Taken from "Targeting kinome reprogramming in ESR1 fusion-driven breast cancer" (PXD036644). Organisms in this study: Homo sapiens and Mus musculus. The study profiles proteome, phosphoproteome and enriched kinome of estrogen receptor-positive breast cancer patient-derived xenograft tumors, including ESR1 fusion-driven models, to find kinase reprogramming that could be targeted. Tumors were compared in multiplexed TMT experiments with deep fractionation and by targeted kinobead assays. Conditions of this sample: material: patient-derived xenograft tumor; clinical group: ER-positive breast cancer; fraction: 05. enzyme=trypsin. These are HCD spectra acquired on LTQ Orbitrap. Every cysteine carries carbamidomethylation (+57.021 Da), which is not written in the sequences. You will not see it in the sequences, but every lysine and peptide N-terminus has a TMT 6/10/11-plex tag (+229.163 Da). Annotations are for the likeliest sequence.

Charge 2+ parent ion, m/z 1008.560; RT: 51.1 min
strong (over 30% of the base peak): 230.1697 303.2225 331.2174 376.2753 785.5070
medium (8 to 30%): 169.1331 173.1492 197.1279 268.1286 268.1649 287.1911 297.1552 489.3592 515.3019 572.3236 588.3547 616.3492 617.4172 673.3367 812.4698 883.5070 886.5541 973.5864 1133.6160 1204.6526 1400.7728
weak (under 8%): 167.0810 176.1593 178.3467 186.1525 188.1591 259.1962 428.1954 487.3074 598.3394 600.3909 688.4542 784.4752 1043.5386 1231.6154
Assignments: 376.2753: y1, 489.3592: y2, 617.4172: y3, 688.4542: y4, 785.5070: y5, 886.5541: y6, 973.5864: y7, 1133.6160: y8, 1204.6526: y9, 1400.7728: y11, 331.2174: b1, 515.3019: b3, 616.3492: b4, 812.4698: b6, 883.5070: b7, 1043.5386: b8, 1231.6154: b10, 600.3909: y3-NH3, 598.3394: b4-H2O, 303.2225: a1, 487.3074: a3, 588.3547: a4, 784.4752: a6, 169.1331: int(PV-CO), 197.1279: int(PV), 268.1649: int(PVA), 297.1552: int(PAQ), 428.1954: int(PVAC), 230.1697: tag ion
Possible sequences:
1) TPSTPVACSTPAQLK - 99%
Modified residues: only the fixed ones
Calculated monoisotopic mass: 2015.1127 Da
Matched intensity: 86%
Backbone bonds with an ion: 12 of 14
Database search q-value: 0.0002
From protein: ATPase family AAA domain-containing protein 2 (ATAD2, Q6PL18)
Species: Homo sapiens
Precursor neutral mass: 2015.105 Da